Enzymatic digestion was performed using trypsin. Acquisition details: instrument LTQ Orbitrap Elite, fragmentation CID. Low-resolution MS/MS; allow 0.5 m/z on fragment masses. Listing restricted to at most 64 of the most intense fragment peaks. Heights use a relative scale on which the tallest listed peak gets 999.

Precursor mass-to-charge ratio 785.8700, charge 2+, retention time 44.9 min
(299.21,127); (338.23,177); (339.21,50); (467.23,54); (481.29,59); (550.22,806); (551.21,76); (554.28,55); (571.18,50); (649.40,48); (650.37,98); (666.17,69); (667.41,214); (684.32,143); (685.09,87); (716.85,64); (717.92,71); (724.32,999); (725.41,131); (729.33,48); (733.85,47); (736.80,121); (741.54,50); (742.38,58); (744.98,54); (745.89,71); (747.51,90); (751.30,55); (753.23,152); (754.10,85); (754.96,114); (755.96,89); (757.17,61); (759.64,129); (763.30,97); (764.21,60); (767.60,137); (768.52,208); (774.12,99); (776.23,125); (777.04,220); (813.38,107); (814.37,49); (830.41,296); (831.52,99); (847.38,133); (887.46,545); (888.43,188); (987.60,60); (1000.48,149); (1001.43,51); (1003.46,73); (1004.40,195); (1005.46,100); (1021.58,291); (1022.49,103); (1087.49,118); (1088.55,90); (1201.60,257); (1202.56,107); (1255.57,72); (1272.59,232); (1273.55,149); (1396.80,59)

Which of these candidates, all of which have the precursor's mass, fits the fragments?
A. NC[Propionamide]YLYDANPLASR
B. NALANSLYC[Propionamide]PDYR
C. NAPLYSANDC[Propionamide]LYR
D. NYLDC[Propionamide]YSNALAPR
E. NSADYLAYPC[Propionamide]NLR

Pick B, NALANSLYC[Propionamide]PDYR.

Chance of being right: 90%
Marked peaks: y5 at 724.32 | y4 at 550.22 | y6 at 887.46 | b8-NH3 at 830.41 | b9 at 1021.58 | y9 at 1201.60 | y10 at 1272.59 | parent-H2O++ at 777.04 | b7-NH3 at 667.41 | b9-NH3 at 1004.40 | y6 13C at 888.43 | y2 at 338.23 | y7 at 1000.48 | y10 13C at 1273.55 | b7 at 684.32 | b8 at 847.38 | y5 13C at 725.41 | b3 at 299.21 | y8 at 1087.49 | y9 13C at 1202.56 | b9 13C at 1022.49 | b9-NH3 13C at 1005.46 | b8-NH3 13C at 831.52 | y8 13C at 1088.55 | y4 13C at 551.21 | b9-H2O at 1003.46 | y10-NH3 at 1255.57 | b12 at 1396.80 | b6-NH3 at 554.28 | b5-NH3 at 467.23 | y7 13C at 1001.43 | b6 at 571.18